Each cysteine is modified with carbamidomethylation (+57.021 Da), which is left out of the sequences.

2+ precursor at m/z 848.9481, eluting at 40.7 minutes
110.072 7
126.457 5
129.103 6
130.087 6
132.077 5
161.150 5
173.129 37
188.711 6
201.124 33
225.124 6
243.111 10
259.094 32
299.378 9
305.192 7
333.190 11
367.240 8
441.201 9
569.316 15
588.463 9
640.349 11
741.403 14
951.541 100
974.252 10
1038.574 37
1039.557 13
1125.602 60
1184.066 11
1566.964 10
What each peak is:
y3+ +TGR	333.190
y5+ +HV	569.316
y6+ +A	640.349
y7+ +T	741.403
y9+ +PL	951.541
y10+ +S	1038.574
y11+ +S	1125.602
b2+ +TV	201.124
b4-H2O+	441.201
a2+	173.129
int(EE)	259.094
immonium H	110.072
Sequence: TVEELSSPLTAHVTGR
Certainty: confident
Mods: none; Calculated monoisotopic mass: 1695.8792 Da; Precursor error: +1.5 ppm; Organism: Homo sapiens; Neutral mass: 1695.882 Da

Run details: The sample is from Homo sapiens. The method of fragmentation was HCD.